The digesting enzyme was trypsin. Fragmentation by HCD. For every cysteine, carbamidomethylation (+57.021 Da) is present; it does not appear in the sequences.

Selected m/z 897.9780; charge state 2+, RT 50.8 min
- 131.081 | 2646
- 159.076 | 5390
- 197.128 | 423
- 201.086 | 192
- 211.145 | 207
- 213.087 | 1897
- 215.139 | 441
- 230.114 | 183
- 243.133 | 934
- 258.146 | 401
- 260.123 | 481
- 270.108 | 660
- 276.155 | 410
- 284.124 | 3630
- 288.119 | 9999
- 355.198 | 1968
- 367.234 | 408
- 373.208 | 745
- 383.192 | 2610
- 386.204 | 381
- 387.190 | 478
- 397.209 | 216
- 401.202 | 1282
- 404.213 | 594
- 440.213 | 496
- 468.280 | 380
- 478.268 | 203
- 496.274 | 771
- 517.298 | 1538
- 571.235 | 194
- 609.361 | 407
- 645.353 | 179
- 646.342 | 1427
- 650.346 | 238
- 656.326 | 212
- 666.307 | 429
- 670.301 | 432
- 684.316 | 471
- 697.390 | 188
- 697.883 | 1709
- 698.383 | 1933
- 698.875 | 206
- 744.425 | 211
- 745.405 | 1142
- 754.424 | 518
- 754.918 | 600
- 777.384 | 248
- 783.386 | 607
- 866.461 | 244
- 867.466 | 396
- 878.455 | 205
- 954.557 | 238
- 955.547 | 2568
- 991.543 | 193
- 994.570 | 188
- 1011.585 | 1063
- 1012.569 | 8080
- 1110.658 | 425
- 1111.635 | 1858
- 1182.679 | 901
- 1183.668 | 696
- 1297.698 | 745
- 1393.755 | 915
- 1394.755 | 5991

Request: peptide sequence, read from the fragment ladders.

The precursor sits at m/z 897.9780 with charge 2+, so the neutral mass is 1793.941 Da.

We read the y series from the C-terminus, starting from water plus a proton (19.018):
y2 276.155: +257.137 = perhaps E + K, or R + T (order unknown)
y3 404.213: +128.058 = Q
y4 517.298: +113.085 = L/I
y5 646.342: +129.044 = maybe E
y6 745.405: +99.063 = V
y8 955.547: +210.142 = perhaps L/I + P (order unknown)
y9 1012.569: +57.022 = G
y10 1111.635: +99.066 = V
y11 1182.679: +71.044 = A
y12 1297.698: +115.019 = D
y13 1394.755: +97.057 = P
From the last y ion to the whole peptide (MH+): 400.19 = a gap (residues unknown)

Stepping through the b ions from the N-terminus, beginning from a proton (1.007):
b2 159.076: +158.069 = perhaps A + S, or G + T (order unknown)
b3 288.119: +129.043 = E
b4 401.202: +113.083 = L/I
b? 684.316: +283.114 = perhaps P + W (order unknown)
b? 783.386: +99.070 = V

From these steps alone: [158.069 Da]ELPDAVG[210.142 Da]V[129.044 Da]LQ[257.137 Da]. L = Leu or Ile.

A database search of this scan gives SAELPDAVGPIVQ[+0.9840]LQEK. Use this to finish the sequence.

SA accounts for the 158.069 gap (calc. 158.069).
PI accounts for the 210.142 gap (calc. 210.137).
Q[+0.9840] accounts for the 129.044 gap (calc. 129.043).
EK accounts for the 257.137 gap (calc. 257.138).
The whole peptide comes to 1793.941 Da, against 1793.941 measured.

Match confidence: 99%
Annotation: 276.16: y2; 404.21: y3; 517.30: y4; 646.34: y5; 745.41: y6; 955.55: y8; 478.27: y8++; 1012.57: y9; 1111.64: y10; 1182.68: y11; 1297.70: y12; 1394.76: y13; 697.88: y13++; 754.42: y14++; 159.08: b2; 288.12: b3; 401.20: b4; 684.32: b7; 783.39: b8; 258.15: y2-H2O; 386.20: y3-H2O; 387.19: y3-NH3; 994.57: y9-H2O; 270.11: b3-H2O; 383.19: b4-H2O; 666.31: b7-H2O; 131.08: a2; 260.12: a3; 373.21: a4; 656.33: a7; 201.09: int(AE); 211.15: int(LP); 213.09: int(PD); 215.14: int(EL-CO); 243.13: int(EL); 284.12: int(PDA); 367.23: int(VGPI); 397.21: int(LPDA); 440.21: int(PDAVG); 698.38: y13++ 13C